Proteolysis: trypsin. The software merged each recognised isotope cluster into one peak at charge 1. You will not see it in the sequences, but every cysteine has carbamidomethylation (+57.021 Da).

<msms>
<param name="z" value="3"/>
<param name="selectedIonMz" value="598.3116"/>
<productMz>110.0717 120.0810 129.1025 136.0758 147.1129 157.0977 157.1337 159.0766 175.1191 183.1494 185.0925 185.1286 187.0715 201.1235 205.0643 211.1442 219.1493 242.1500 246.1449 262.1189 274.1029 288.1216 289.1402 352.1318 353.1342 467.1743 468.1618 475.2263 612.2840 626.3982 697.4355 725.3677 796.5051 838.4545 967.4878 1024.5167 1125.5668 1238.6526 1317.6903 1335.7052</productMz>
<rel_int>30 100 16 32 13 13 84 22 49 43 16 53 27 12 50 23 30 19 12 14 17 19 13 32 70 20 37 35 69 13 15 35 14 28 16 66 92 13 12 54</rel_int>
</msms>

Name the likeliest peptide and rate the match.
LAGESPLTGELLHANDR
Conf.: 0.99

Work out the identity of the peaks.
  110.0717 Imm-H
  157.0977 int(SP-CO)
  157.1337 a2
  159.0766 int(TG)
  175.1191 y1
  183.1494 int(PL-CO)
  185.0925 int(SP)
  185.1286 b2
  187.0715 int(GE)
  211.1442 int(PL)
  242.1500 b3
  274.1029 int(GES)
  288.1216 int(TGE)
  475.2263 y4
  612.2840 y5
  725.3677 y6
  838.4545 y7
  967.4878 y8
  1024.5167 y9
  1125.5668 y10
  1238.6526 y11
  1317.6903 y12-H2O
  1335.7052 y12